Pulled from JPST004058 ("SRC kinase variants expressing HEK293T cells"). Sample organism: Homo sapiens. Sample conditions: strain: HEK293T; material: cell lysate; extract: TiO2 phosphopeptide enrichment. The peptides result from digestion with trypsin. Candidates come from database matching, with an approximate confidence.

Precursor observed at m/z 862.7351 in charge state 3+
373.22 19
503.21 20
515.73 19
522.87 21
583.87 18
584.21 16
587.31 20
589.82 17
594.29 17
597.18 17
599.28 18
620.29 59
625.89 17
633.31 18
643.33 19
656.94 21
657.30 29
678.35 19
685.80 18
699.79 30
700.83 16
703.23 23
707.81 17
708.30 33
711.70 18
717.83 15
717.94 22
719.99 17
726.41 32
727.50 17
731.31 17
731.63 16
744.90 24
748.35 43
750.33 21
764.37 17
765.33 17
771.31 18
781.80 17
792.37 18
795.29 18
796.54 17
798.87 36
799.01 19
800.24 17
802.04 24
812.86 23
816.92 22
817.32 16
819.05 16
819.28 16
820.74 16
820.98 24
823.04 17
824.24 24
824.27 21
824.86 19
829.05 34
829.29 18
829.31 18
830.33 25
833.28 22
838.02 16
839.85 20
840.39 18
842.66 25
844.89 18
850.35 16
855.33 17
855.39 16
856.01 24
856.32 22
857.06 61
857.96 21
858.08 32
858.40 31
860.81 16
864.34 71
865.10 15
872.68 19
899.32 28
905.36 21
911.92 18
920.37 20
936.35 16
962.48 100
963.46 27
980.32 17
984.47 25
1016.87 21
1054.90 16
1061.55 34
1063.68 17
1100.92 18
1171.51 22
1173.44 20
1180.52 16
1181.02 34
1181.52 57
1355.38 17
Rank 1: ILGENAKPNY(ph)GC(cam)QVTIQSEQEK
P(correct): 0.90
PTMs: phosphorylation on Y10 and carbamidomethylation on C12; Molecular formula: C106H173N30O41PS; Calculated monoisotopic mass: 2585.1833 Da; Precursor error: +0.1 ppm; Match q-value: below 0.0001; Species: Homo sapiens; Neutral mass: 2585.183 Da
Marked peaks: y5 (620.29) | y6 (748.35) | y8 (962.48) | y9 (1061.55) | b7 (726.41) | b10 (1180.52) | b14^2+ (812.86) | y6-NH3 (731.31) | y20-H2O^2+ (1171.51) | prec-NH3^3+ (857.06)